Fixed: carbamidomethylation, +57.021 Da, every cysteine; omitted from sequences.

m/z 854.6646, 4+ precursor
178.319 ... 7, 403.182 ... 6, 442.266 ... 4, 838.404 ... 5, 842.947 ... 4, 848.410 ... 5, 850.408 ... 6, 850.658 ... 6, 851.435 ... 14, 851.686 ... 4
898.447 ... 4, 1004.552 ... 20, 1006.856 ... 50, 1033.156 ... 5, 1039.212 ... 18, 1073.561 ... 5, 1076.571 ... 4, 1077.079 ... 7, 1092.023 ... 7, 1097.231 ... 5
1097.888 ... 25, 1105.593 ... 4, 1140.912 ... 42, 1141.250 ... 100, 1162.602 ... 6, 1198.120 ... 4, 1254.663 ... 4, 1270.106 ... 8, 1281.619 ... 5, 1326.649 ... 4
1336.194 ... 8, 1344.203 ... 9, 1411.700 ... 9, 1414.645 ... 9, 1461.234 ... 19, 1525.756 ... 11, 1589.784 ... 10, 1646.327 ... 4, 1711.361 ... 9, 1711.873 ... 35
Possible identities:
- VAEAHGENYYDKQVPWYALETLYDLQSGR (0.60)
Peak assignments: 850.41 precursor-NH3++++, 850.66 precursor-NH3++++ isotope, 1033.16 b26+++, 838.40 y7, 898.45 z15++

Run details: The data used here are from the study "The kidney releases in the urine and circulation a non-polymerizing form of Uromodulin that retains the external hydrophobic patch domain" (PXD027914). Sample conditions: organism: Homo sapiens; method: Orbitrap Fusion Lumos, trypsin digest, EThcD. Digest: trypsin. The method of fragmentation was EThcD.